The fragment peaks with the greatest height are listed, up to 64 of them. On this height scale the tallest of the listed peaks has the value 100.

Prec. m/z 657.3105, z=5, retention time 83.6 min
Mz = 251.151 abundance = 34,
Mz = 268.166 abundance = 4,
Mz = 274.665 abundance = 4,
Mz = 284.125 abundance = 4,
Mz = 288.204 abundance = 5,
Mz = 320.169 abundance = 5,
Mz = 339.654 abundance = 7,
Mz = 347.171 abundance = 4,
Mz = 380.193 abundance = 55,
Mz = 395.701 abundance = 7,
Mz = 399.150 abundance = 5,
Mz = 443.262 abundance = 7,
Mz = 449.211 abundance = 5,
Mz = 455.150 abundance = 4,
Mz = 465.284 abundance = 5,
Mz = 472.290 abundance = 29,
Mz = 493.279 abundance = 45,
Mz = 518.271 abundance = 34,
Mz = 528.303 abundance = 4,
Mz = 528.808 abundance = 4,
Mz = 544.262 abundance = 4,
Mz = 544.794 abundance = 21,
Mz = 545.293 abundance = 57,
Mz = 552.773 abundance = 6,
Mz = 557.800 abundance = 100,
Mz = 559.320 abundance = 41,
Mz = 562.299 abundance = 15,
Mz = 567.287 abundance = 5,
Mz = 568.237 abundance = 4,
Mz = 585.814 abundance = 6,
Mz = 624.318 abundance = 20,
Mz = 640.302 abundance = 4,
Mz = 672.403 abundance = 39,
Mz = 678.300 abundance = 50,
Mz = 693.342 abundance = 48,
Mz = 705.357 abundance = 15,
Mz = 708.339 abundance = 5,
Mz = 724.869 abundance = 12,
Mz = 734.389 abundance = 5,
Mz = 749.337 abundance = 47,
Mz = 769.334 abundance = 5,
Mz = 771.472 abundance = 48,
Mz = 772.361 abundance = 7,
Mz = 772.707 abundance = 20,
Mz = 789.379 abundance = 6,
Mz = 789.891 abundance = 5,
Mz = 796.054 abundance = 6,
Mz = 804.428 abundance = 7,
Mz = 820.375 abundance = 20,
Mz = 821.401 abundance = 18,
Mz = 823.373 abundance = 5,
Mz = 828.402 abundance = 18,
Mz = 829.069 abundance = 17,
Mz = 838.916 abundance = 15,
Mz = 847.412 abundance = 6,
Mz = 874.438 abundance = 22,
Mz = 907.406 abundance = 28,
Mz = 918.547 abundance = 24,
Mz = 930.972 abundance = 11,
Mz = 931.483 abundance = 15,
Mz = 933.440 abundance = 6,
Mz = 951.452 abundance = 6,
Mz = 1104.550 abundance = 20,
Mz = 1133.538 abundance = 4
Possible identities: {"LHEIM[Oxidation]C[Carbamidomethyl]PADDSHLAVEYDDHFVLSPSIR": 0.95}
Modifications: oxidation on M5 and carbamidomethylation on C6 | Chemical formula: C143H216N38O47S2 | Error: +1.2 ppm | Backbone bonds with an ion: 20 of 27 | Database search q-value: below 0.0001 | Protein match: Polysaccharide biosynthesis protein CapD (Pden_0093, A1AY66) | Location: 257-284 | Taxon: Paracoccus denitrificans
Annotation:
| m/z | ion |
|---|---|
| 288.204 | y2 |
| 472.290 | y4 |
| 559.320 | y5 |
| 672.403 | y6 |
| 771.472 | y7 |
| 918.547 | y8 |
| 528.303 | y9^2+ |
| 585.814 | y10^2+ |
| 724.869 | y12^2+ |
| 789.379 | y13^2+ |
| 838.916 | y14^2+ |
| 874.438 | y15^2+ |
| 930.972 | y16^2+ |
| 772.361 | y20^3+ |
| 796.054 | y21^3+ |
| 828.402 | y22^3+ |
| 251.151 | b2 |
| 380.193 | b3 |
| 493.279 | b4 |
| 640.302 | b5 |
| 465.284 | a4 |
| 284.125 | int. PAD |
| 399.150 | int. PADD |
| 455.150 | int. DDSH |
| 528.808 | y9^2+ isotope |

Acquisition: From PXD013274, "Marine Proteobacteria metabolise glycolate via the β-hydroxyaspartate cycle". The sample comes from Paracoccus denitrificans PD1222. Sample conditions: strain: PD1222; material: cells; time: mid-exponential phase; extract: SDS lysate, tryptic peptides (SP3). enzyme=trypsin. The instrument was Q Exactive.